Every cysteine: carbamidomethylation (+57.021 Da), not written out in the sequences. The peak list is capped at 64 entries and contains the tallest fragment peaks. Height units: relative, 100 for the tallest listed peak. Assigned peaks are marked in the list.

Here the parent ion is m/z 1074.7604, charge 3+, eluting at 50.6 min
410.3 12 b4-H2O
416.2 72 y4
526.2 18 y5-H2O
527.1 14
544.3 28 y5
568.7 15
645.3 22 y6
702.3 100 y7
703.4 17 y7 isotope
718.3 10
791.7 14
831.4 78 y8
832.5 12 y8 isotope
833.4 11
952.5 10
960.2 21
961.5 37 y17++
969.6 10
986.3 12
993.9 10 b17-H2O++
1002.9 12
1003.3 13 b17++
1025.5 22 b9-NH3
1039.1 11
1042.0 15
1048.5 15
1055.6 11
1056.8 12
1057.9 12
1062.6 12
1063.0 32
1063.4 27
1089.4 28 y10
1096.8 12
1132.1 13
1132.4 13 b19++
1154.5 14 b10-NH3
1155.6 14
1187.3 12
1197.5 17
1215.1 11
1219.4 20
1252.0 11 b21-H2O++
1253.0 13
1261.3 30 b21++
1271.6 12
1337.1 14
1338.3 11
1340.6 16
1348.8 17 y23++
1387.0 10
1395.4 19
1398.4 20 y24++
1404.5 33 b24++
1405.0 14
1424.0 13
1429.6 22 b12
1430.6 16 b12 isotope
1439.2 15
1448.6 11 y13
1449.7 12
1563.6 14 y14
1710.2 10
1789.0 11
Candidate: QVEAVEKEEEEEDDDDDEEEEGTQGPSR
Certainty: 0.99
Close rivals: none found
Formula: C126H192N34O65
Share of listed intensity explained: 55%
Bond coverage: 14 of 27
Observed mass: 3221.259 Da

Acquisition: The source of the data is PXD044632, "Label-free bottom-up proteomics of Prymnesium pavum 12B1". Species: Prymnesium parvum. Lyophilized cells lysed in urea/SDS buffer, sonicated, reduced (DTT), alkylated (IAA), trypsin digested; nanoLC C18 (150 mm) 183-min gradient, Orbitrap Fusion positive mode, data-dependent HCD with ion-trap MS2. Sample details: strain: 12B1; material: lyophilized cell pellet; extract: tryptic peptides (urea/SDS lysate). Cleavage enzyme: trypsin. Run on Orbitrap Fusion, fragmented with CID. The fragment scans are low resolution (about ±0.5 m/z).